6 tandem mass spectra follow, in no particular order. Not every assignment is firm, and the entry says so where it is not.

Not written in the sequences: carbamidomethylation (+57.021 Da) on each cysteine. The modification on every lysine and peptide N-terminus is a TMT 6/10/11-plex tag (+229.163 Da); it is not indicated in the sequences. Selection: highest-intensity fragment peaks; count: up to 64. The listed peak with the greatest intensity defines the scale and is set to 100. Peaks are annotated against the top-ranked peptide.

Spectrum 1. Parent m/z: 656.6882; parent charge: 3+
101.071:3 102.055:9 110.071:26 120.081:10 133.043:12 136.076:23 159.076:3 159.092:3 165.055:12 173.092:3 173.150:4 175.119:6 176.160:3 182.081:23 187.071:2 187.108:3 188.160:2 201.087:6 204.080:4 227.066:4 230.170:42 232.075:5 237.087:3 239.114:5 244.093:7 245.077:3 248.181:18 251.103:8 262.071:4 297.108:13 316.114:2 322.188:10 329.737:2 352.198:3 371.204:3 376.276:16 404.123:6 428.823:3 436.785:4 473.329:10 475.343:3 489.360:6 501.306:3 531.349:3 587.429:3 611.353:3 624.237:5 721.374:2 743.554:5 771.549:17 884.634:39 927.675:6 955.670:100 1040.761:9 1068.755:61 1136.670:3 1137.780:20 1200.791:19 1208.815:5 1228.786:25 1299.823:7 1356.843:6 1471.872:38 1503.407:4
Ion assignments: {"182.08": "y1", "297.11": "y2", "587.43": "b1", "329.74": "b2 2+", "771.55": "b3", "884.63": "b4", "955.67": "b5", "1068.76": "b6", "1228.79": "b7", "1299.82": "b8", "1356.84": "b9", "1471.87": "b10", "743.55": "a3", "927.68": "a5", "1040.76": "a6", "1200.79": "a7", "159.08": "internal DA-CO", "173.09": "internal AE-CO", "187.07": "internal DA", "201.09": "internal AE", "204.08": "internal CA-CO", "227.07": "internal ED-H2O", "232.08": "internal CA", "244.09": "internal AGD", "245.08": "internal ED", "316.11": "internal DAE", "404.12": "internal CAGD", "102.06": "imm. E", "133.04": "imm. C(cam)", "136.08": "imm. Y", "230.17": "intact tag"}
Shortlist:
- KALLAICAGDAEDY (confidence 0.99)
Error: -0.6 ppm
Source protein: Annexin A10 (ANXA10, Q9UJ72)

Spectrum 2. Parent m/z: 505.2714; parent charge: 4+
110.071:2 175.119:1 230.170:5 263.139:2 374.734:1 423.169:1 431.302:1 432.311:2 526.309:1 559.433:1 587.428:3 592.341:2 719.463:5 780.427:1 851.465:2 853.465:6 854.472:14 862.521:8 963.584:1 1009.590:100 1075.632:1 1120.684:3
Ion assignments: {"175.12": "y1", "526.31": "y4", "587.43": "b1", "559.43": "a1", "110.07": "imm. H", "230.17": "intact tag"}
Shortlist:
- KGMWSEGNGSHTIR (confidence 0.60)
- none of these (confidence 0.40)

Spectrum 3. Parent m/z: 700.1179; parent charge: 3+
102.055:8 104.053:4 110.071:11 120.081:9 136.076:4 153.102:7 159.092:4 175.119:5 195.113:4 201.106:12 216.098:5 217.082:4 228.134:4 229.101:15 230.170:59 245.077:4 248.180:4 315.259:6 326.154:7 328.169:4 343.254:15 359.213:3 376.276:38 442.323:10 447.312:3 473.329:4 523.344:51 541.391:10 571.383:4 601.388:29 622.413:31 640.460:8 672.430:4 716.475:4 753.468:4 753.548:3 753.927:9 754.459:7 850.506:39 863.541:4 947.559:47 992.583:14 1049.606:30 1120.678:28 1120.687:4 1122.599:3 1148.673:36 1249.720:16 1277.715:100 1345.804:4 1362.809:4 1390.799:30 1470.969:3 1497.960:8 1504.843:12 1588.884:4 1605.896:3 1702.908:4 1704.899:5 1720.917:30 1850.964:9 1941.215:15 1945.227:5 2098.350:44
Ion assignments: {"376.28": "y1", "601.39": "y3", "1345.80": "y7", "343.25": "b1", "442.32": "b2", "541.39": "b3", "640.46": "b4", "753.55": "b5", "1497.96": "b9", "315.26": "a1", "2098.35": "precursor", "230.17": "intact tag"}
Shortlist:
- LVVVLCNLKPQK (confidence 0.90)
Error: +0.1 ppm
Source protein: Tyrosine--tRNA ligase, cytoplasmic (YARS1, P54577)

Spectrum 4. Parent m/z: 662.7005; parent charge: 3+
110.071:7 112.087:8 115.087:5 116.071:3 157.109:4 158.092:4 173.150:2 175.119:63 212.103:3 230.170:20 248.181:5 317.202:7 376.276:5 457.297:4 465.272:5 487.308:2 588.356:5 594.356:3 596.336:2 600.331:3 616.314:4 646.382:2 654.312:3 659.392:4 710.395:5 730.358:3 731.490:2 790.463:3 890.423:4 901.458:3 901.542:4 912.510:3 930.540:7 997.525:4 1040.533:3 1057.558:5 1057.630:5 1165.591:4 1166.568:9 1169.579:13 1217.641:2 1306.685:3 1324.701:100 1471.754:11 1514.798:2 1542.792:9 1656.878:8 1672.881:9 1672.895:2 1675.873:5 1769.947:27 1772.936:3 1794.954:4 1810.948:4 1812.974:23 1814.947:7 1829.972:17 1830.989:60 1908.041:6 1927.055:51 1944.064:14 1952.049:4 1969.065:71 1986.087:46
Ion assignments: {"175.12": "y1", "1057.56": "y10", "317.20": "b1", "487.31": "b3", "588.36": "b4", "659.39": "b5", "465.27": "b7 2+", "1471.75": "b13", "1542.79": "b14", "157.11": "y1-H2O", "158.09": "y1-NH3", "1040.53": "y10-NH3", "912.51": "b7-NH3", "1324.70": "b12-H2O", "1794.95": "b16-NH3", "1514.80": "a14", "1986.09": "precursor", "112.09": "imm. R-NH3", "230.17": "intact tag"}
Shortlist:
- SIGTANRPMGAGEALRR (confidence 0.99)
Error: +0.3 ppm
Source protein: Interleukin enhancer-binding factor 3 (ILF3, Q12906)

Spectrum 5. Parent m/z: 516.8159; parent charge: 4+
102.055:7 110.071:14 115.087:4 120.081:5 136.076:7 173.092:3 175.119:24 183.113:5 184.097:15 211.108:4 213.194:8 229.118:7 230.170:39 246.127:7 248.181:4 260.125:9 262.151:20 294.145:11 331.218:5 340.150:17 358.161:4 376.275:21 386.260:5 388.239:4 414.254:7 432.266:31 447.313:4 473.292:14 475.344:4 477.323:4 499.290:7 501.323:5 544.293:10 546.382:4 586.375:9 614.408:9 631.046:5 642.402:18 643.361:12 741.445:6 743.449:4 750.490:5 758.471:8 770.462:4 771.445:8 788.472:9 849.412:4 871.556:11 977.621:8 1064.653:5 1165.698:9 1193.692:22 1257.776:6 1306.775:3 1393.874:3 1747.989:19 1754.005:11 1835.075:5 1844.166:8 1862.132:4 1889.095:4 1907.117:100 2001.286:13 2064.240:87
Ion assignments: {"175.12": "y1", "758.47": "y4", "871.56": "y5", "750.49": "b2", "977.62": "b4", "1064.65": "b5", "1193.69": "b6", "1306.78": "b7", "741.45": "y4-NH3", "1165.70": "a6", "2064.24": "precursor", "102.06": "imm. E", "136.08": "imm. Y", "230.17": "intact tag"}
Shortlist:
- YKLNSELPKER (confidence 0.90)
Error: -0.1 ppm
Source protein: Laminin subunit alpha-3 (LAMA3, Q16787)

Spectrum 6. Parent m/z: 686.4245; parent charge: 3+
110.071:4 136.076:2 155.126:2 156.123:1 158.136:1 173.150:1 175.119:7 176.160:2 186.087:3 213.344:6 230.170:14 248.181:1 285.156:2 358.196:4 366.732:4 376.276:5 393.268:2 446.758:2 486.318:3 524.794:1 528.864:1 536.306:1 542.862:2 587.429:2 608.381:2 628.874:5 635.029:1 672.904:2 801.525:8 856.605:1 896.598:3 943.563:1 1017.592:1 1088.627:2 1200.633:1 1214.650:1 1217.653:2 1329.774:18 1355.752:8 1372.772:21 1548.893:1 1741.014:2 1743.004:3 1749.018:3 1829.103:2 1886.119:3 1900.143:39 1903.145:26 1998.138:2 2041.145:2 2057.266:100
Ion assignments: {"376.28": "y1", "896.60": "y3", "628.87": "y6 2+", "587.43": "b1", "801.53": "b3", "524.79": "b5 2+", "2057.27": "precursor", "136.08": "imm. Y", "230.17": "intact tag"}
Shortlist:
- KVDCSIYKK (confidence 0.90)
Error: -0.5 ppm
Source protein: Serine protease inhibitor Kazal-type 7 (SPINK7, P58062)

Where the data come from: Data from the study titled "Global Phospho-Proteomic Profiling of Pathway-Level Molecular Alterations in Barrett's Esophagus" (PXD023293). Source organism: Homo sapiens. The proteins were cleaved with trypsin. Source instrument: Q Exactive HF-X. Where isotope peaks gave a fragment's charge, it was converted to its singly charged m/z.